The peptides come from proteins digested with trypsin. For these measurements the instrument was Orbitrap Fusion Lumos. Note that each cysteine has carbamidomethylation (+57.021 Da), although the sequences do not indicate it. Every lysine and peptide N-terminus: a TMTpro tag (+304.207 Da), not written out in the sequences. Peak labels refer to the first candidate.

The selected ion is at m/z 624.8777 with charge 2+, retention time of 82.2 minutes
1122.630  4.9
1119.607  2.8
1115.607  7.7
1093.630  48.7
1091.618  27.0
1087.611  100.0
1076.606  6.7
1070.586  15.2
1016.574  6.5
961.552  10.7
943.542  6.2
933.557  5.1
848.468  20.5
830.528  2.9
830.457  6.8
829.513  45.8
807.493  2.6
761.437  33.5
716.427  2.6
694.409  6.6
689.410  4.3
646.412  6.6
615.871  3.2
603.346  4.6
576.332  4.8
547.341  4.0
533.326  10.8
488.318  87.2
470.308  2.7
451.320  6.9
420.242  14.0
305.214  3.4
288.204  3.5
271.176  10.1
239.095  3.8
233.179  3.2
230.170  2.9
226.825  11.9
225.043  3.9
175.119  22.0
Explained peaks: 175.119 y1; 271.176 y2-NH3; 288.204 y2; 305.214 whole tag; 420.242 b1; 470.308 y4-H2O; 488.318 y4; 533.326 b2; 603.346 y5; 615.871 p-H2O^2; 646.412 b3; 716.427 y6; 761.437 b4; 829.513 y7; 830.457 b5-H2O; 848.468 b5; 933.557 a6; 943.542 b6-H2O; 961.552 b6
Proposed sequence: DLIDSIIR
Estimated probability: 99%
Cleavages seen: 7 of 7
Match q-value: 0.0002
Stretches of unproven order: none